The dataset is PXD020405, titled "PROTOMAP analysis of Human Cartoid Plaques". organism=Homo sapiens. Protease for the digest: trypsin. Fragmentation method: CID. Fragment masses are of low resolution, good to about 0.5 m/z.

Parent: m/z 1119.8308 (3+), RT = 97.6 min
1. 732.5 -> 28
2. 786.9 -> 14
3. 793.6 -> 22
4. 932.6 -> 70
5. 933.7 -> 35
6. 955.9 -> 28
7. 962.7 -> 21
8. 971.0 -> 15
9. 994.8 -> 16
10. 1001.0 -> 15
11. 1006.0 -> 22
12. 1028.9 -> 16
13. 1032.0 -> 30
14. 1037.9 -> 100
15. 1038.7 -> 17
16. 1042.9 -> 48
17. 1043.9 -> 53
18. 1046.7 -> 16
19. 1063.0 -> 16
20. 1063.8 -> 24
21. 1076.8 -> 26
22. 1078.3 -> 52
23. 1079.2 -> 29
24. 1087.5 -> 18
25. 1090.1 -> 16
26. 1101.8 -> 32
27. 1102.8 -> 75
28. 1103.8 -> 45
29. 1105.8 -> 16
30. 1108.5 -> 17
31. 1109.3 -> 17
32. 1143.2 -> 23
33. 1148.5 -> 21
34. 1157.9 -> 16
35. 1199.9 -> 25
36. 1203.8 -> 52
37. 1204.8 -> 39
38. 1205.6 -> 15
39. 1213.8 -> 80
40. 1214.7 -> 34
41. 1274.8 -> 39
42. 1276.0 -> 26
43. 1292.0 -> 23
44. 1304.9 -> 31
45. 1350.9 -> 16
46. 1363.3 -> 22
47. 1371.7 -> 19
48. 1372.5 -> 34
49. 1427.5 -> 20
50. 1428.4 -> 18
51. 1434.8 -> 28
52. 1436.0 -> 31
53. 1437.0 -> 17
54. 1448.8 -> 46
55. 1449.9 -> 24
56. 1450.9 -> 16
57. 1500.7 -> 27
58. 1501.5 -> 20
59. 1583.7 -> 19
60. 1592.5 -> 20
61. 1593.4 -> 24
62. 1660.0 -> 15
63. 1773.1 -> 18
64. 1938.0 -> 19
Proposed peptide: MVQEQC[Carbamidomethyl]C[Carbamidomethyl]HSQLEELHC[Propionamide]ATGISLANEQDR [possible]
Peak annotations:
732.5 → y(6)
793.6 → y(14)²⁺
932.6 → y(8)
933.7 → y(8) iso1
955.9 → b(15)²⁺
1042.9 → b(16)²⁺
1078.3 → b(17)²⁺
1102.8 → y(10)
1103.8 → y(10) iso1
1143.2 → y(20)²⁺
1203.8 → y(11)
1204.8 → y(11) iso1
1213.8 → b(20)²⁺
1274.8 → y(12)
1276.0 → y(12) iso1
1292.0 → y(22)²⁺
1304.9 → b(22)-H2O²⁺
1371.7 → y(23)²⁺
1436.0 → y(24)²⁺
1448.8 → y(13)
1449.9 → y(13) iso1
1592.5 → b(27)²⁺